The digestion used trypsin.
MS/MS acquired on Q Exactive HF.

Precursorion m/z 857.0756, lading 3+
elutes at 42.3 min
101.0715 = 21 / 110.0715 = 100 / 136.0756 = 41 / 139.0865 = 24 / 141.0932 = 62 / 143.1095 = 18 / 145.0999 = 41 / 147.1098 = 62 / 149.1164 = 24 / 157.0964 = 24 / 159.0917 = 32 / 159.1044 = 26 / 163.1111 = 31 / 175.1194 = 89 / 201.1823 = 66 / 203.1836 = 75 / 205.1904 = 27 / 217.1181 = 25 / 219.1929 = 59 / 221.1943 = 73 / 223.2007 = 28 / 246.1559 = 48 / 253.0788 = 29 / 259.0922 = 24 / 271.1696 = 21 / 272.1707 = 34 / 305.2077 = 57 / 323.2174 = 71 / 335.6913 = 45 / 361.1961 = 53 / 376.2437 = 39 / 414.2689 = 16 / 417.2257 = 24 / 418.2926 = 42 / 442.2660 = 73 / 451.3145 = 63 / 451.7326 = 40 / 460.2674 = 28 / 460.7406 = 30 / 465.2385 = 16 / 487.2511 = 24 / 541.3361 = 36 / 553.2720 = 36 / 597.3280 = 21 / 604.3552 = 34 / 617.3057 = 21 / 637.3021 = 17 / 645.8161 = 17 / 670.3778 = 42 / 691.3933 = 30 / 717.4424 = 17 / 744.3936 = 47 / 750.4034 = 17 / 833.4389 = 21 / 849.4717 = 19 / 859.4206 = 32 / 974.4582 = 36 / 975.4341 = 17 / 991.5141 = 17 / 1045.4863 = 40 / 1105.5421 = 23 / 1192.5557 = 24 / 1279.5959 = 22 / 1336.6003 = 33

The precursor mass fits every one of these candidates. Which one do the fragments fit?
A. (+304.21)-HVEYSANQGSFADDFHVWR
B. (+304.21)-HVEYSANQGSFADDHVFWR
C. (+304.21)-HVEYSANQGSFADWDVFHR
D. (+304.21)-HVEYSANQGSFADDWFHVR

A
The number of matched b and y ions is 24 for A, 22 for B, 20 for C and 21 for D.

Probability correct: 99%
Ions assigned: 101.0715 is Imm-Q | 110.0715 is Imm-H | 136.0756 is Imm-Y | 159.0917 is Imm-W | 175.1194 is y1+ | 271.1696 is b2++ | 335.6913 is b3++ | 361.1961 is y2+ | 414.2689 is a1+ | 417.2257 is b4++ | 442.2660 is b1+ | 451.7326 is b5-H2O++ | 460.2674 is y3+ | 460.7406 is b5++ | 487.2511 is b6-H2O++ | 541.3361 is b2+ | 553.2720 is b7++ | 597.3280 is y4+ | 617.3057 is b8++ | 637.3021 is b9-NH3++ | 645.8161 is b9++ | 670.3778 is b3+ | 744.3936 is y5+ | 833.4389 is b4+ | 859.4206 is y6+ | 974.4582 is y7+ | 991.5141 is b6+ | 1045.4863 is y8+ | 1105.5421 is b7+ | 1192.5557 is y9+ | 1279.5959 is y10+ | 1336.6003 is y11+